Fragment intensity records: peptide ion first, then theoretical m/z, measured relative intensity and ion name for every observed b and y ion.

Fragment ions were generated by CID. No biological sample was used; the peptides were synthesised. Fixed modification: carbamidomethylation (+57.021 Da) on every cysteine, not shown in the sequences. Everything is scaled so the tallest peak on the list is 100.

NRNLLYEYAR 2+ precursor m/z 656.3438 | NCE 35
246.156 <3> (y(2))
271.151 <13> (b(2))
306.185 <1> (b(5)(2+))
351.166 <6> (y(5)(2+))
385.194 <6> (b(3))
387.716 <1> (b(6)(2+))
409.219 <70> (y(3))
452.238 <2> (b(7)(2+))
464.250 <6> (y(7)(2+))
498.278 <7> (b(4))
521.272 <4> (y(8)(2+))
538.262 <20> (y(4))
569.288 <3> (b(9)(2+))
599.322 <13> (y(9)(2+))
611.362 <27> (b(5))
701.325 <55> (y(5))
774.426 <26> (b(6))
814.409 <45> (y(6))
903.468 <100> (b(7))
927.493 <31> (y(7))
1041.536 <58> (y(8))
1066.532 <22> (b(8))
1137.569 <45> (b(9))
1197.637 <1> (y(9))

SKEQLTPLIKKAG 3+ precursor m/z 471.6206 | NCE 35
147.076 <1> (y(2))
173.092 <1> (b(3)(2+))
202.137 <1> (y(4)(2+))
216.134 <12> (b(2))
258.679 <5> (y(5)(2+))
275.171 <4> (y(3))
293.663 <1> (b(5)(2+))
315.221 <1> (y(6)(2+))
344.187 <16> (b(6)(2+))
345.177 <9> (b(3))
363.747 <100> (y(7)(2+))
392.714 <6> (b(7)(2+))
403.266 <10> (y(4))
414.271 <14> (y(8)(2+))
449.256 <7> (b(8)(2+))
505.798 <1> (b(9)(2+))
516.350 <18> (y(5))
534.842 <7> (y(10)(2+))
586.320 <8> (b(5))
599.364 <58> (y(11)(2+))
629.434 <8> (y(6))
633.893 <6> (b(11)(2+))
663.411 <1> (y(12)(2+))
669.411 <10> (b(12)(2+))
687.367 <18> (b(6))
726.487 <48> (y(7))
784.420 <1> (b(7))
827.535 <3> (y(8))
897.504 <3> (b(8))
940.619 <1> (y(9))
1010.588 <1> (b(9))
1068.678 <1> (y(10))
1138.683 <1> (b(10))

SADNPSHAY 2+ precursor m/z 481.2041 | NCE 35
159.076 <19> (b(2))
182.081 <15> (y(1))
239.108 <1> (y(4)(2+))
253.118 <18> (y(2))
274.103 <17> (b(3))
287.635 <2> (y(5)(2+))
344.656 <3> (y(6)(2+))
355.149 <1> (b(7)(2+))
388.146 <38> (b(4))
390.177 <41> (y(3))
402.170 <14> (y(7)(2+))
437.688 <5> (y(8)(2+))
572.231 <7> (b(6))
574.262 <100> (y(5))
688.305 <28> (y(6))
709.290 <14> (b(7))
780.327 <10> (b(8))
803.332 <62> (y(7))
874.369 <1> (y(8))

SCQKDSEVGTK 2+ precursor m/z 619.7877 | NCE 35
248.070 <33> (b(2))
248.160 <33> (y(2))
267.150 <3> (y(5)(2+))
305.182 <29> (y(3))
310.129 <1> (b(5)(2+))
368.180 <1> (y(7)(2+))
376.129 <11> (b(3))
404.250 <61> (y(4))
418.166 <1> (b(7)(2+))
432.227 <2> (y(8)(2+))
467.700 <1> (b(8)(2+))
496.211 <9> (b(9)(2+))
496.256 <9> (y(9)(2+))
504.223 <7> (b(4))
533.293 <7> (y(5))
546.735 <5> (b(10)(2+))
576.272 <32> (y(10)(2+))
706.282 <3> (b(6))
735.352 <100> (y(7))
835.325 <32> (b(7))
863.447 <66> (y(8))
934.393 <31> (b(8))
991.415 <50> (b(9))
991.505 <50> (y(9))
1092.463 <15> (b(10))
1151.536 <2> (y(10))

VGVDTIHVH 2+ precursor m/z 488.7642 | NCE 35
156.077 <10> (y(1))
157.097 <1> (b(2))
253.148 <1> (y(4)(2+))
255.145 <3> (y(2))
256.166 <1> (b(3))
303.672 <1> (y(5)(2+))
361.185 <2> (y(6)(2+))
371.193 <1> (b(4))
392.204 <1> (y(3))
410.719 <100> (y(7)(2+))
439.230 <1> (y(8)(2+))
472.240 <2> (b(5))
505.288 <1> (y(4))
585.324 <1> (b(6))
606.336 <1> (y(5))
721.363 <5> (y(6))
722.383 <4> (b(7))
820.431 <20> (y(7))
821.452 <10> (b(8))
877.453 <1> (y(8))

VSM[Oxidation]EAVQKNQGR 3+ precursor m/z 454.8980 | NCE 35
175.119 <2> (y(1))
187.108 <6> (b(2))
232.140 <1> (y(2))
237.625 <1> (y(4)(2+))
301.672 <3> (y(5)(2+))
334.143 <1> (b(3))
360.199 <1> (y(3))
365.701 <3> (y(6)(2+))
415.236 <7> (y(7)(2+))
445.226 <2> (b(8)(2+))
450.754 <1> (y(8)(2+))
463.186 <1> (b(4))
474.242 <4> (y(4))
502.247 <1> (b(9)(2+))
515.275 <12> (y(9)(2+))
534.223 <2> (b(5))
566.277 <1> (b(10)(2+))
588.793 <78> (y(10)(2+))
594.788 <1> (b(11)(2+))
602.337 <2> (y(5))
632.309 <100> (y(11)(2+))
633.291 <11> (b(6))
730.395 <1> (y(6))
761.350 <1> (b(7))
829.464 <1> (y(7))
889.445 <1> (b(8))
900.501 <1> (y(8))
1003.488 <1> (b(9))
1029.544 <1> (y(9))

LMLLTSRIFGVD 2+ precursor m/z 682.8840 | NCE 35
233.113 <2> (y(2))
245.132 <1> (b(2))
290.135 <3> (y(3))
358.216 <1> (b(3))
397.214 <1> (y(7)(2+))
408.244 <2> (b(7)(2+))
437.203 <9> (y(4))
447.738 <1> (y(8)(2+))
464.786 <3> (b(8)(2+))
471.300 <2> (b(4))
504.280 <2> (y(9)(2+))
538.320 <7> (b(9)(2+))
550.287 <16> (y(5))
566.831 <10> (b(10)(2+))
572.348 <3> (b(5))
616.365 <100> (b(11)(2+))
626.342 <18> (y(11)(2+))
659.380 <10> (b(6))
706.388 <3> (y(6))
793.420 <1> (y(7))
815.481 <4> (b(7))
894.468 <1> (y(8))
928.565 <14> (b(8))
1075.633 <15> (b(9))
1120.636 <1> (y(10))
1132.655 <7> (b(10))
1231.723 <1> (b(11))

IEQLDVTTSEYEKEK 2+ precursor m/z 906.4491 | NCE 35
276.155 <1> (y(2))
371.193 <15> (b(3))
404.250 <6> (y(3))
484.277 <4> (b(4))
507.243 <1> (y(8)(2+))
533.293 <5> (y(4))
599.304 <12> (b(5))
607.301 <3> (y(10)(2+))
664.814 <3> (y(11)(2+))
696.356 <15> (y(5))
698.372 <10> (b(6))
721.357 <7> (y(12)(2+))
785.386 <37> (y(13)(2+))
799.420 <4> (b(7))
825.399 <10> (y(6))
833.396 <2> (b(14)(2+))
849.907 <17> (y(14)(2+))
900.467 <1> (b(8))
912.431 <10> (y(7))
987.499 <1> (b(9))
1013.479 <40> (y(8))
1114.526 <100> (y(9))
1116.542 <5> (b(10))
1213.595 <53> (y(10))
1279.605 <2> (b(11))
1328.622 <53> (y(11))
1408.648 <4> (b(12))
1441.706 <22> (y(12))
1536.743 <1> (b(13))
1569.764 <5> (y(13))
1665.785 <7> (b(14))
1698.807 <1> (y(14))

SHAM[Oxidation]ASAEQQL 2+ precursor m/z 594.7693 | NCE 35
225.098 <2> (b(2))
260.160 <8> (y(2))
296.135 <1> (b(3))
301.124 <1> (b(6)(2+))
336.642 <1> (b(7)(2+))
388.219 <6> (y(3))
401.163 <10> (b(8)(2+))
443.171 <6> (b(4))
465.193 <25> (b(9)(2+))
514.208 <11> (b(5))
517.262 <3> (y(4))
529.222 <100> (b(10)(2+))
551.253 <1> (y(10)(2+))
601.240 <9> (b(6))
672.277 <17> (b(7))
675.331 <5> (y(6))
746.368 <3> (y(7))
801.320 <31> (b(8))
893.403 <1> (y(8))
929.378 <27> (b(9))
964.440 <1> (y(9))
1057.437 <1> (b(10))